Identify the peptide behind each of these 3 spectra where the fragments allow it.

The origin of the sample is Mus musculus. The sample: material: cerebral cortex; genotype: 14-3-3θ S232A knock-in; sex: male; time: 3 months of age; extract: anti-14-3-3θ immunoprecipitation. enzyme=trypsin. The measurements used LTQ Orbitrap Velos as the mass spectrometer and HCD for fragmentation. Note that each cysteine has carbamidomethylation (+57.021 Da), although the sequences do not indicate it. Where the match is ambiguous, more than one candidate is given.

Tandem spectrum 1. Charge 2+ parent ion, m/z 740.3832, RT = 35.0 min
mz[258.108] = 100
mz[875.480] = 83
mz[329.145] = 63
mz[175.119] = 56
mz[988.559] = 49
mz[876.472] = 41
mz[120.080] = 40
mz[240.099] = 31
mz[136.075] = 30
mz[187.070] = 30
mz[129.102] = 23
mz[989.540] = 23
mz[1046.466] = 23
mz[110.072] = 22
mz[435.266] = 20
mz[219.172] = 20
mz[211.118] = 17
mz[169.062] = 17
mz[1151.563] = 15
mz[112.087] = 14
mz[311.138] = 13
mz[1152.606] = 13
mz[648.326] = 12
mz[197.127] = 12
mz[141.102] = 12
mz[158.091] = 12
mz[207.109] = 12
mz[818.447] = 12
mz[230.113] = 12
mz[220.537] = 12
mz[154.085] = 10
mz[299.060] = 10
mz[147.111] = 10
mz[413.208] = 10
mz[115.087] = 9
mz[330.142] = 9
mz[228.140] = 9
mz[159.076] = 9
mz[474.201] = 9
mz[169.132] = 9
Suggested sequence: [Acetyl]-SGAAYIGGICSLLR
Posterior probability: 75%
Competing matches: something unlisted - 25%
Interpreted peaks:
mz[258.108] = 100 b3+
mz[875.480] = 83 y8+
mz[329.145] = 63 b4+
mz[175.119] = 56 y1+
mz[988.559] = 49 y9+
mz[876.472] = 41 y8+ isotope
mz[120.080] = 40 ?
mz[240.099] = 31 b3-H2O+
mz[136.075] = 30 immonium Y
mz[187.070] = 30 b2+
mz[129.102] = 23 ?
mz[989.540] = 23 ?
mz[1046.466] = 23 ?
mz[110.072] = 22 ?
mz[435.266] = 20 ?
mz[219.172] = 20 ?
mz[211.118] = 17 ?
mz[169.062] = 17 b2-H2O+
mz[1151.563] = 15 ?
mz[112.087] = 14 immonium R-NH3
mz[311.138] = 13 b4-H2O+
mz[1152.606] = 13 ?
mz[648.326] = 12 ?
mz[197.127] = 12 ?
mz[141.102] = 12 ?
mz[158.091] = 12 y1-NH3+
mz[207.109] = 12 ?
mz[818.447] = 12 y7+
mz[230.113] = 12 a3+
mz[220.537] = 12 ?
mz[154.085] = 10 ?
mz[299.060] = 10 ?
mz[147.111] = 10 ?
mz[413.208] = 10 ?
mz[115.087] = 9 ?
mz[330.142] = 9 b4+ isotope
mz[228.140] = 9 ?
mz[159.076] = 9 a2+
mz[474.201] = 9 b5-H2O+
mz[169.132] = 9 ?

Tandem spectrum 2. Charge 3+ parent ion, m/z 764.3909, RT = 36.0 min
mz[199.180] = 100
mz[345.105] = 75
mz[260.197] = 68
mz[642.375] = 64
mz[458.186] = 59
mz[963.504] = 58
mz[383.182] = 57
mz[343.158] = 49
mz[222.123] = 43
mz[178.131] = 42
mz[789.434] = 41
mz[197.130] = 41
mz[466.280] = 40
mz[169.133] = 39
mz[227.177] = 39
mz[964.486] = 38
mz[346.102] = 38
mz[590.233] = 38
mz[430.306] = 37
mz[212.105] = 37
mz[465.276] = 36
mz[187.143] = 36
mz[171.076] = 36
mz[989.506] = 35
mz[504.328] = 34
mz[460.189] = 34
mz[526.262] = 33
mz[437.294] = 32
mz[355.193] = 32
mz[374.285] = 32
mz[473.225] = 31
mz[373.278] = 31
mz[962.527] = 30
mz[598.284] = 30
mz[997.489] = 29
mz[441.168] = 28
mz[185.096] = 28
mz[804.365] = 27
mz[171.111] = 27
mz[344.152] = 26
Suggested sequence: STELEKDAQEGLAEFPDGLIK with an M+1 precursor
Posterior probability: 80%
Competing matches: something unlisted - 20%
Interpreted peaks:
mz[199.180] = 100 ?
mz[345.105] = 75 ?
mz[260.197] = 68 y2+
mz[642.375] = 64 y6+
mz[458.186] = 59 ?
mz[963.504] = 58 ?
mz[383.182] = 57 ?
mz[343.158] = 49 ?
mz[222.123] = 43 ?
mz[178.131] = 42 ?
mz[789.434] = 41 y7+
mz[197.130] = 41 ?
mz[466.280] = 40 ?
mz[169.133] = 39 ?
mz[227.177] = 39 ?
mz[964.486] = 38 ?
mz[346.102] = 38 ?
mz[590.233] = 38 ?
mz[430.306] = 37 y4+
mz[212.105] = 37 ?
mz[465.276] = 36 ?
mz[187.143] = 36 y3++
mz[171.076] = 36 b2-H2O+
mz[989.506] = 35 y9+
mz[504.328] = 34 ?
mz[460.189] = 34 ?
mz[526.262] = 33 ?
mz[437.294] = 32 ?
mz[355.193] = 32 ?
mz[374.285] = 32 ?
mz[473.225] = 31 int. TELE
mz[373.278] = 31 y3+
mz[962.527] = 30 ?
mz[598.284] = 30 ?
mz[997.489] = 29 ?
mz[441.168] = 28 ?
mz[185.096] = 28 ?
mz[804.365] = 27 ?
mz[171.111] = 27 ?
mz[344.152] = 26 ?

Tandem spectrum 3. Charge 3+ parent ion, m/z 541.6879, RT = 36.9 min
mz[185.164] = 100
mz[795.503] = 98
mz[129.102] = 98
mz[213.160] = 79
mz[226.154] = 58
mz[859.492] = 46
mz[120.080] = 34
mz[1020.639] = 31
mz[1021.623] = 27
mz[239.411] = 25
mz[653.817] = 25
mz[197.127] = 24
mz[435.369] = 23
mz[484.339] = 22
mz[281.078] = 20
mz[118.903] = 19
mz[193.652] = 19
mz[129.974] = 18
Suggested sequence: VLLVLPKPTLIIM[Oxidation]R with an M+1 precursor
Posterior probability: 60%
Competing matches: something unlisted - 40%
Interpreted peaks:
mz[185.164] = 100 a2+
mz[795.503] = 98 y7-CH4SO+
mz[129.102] = 98 ?
mz[213.160] = 79 b2+
mz[226.154] = 58 ?
mz[859.492] = 46 y7+
mz[120.080] = 34 ?
mz[1020.639] = 31 ?
mz[1021.623] = 27 ?
mz[239.411] = 25 ?
mz[653.817] = 25 ?
mz[197.127] = 24 ?
mz[435.369] = 23 ?
mz[484.339] = 22 ?
mz[281.078] = 20 ?
mz[118.903] = 19 ?
mz[193.652] = 19 ?
mz[129.974] = 18 ?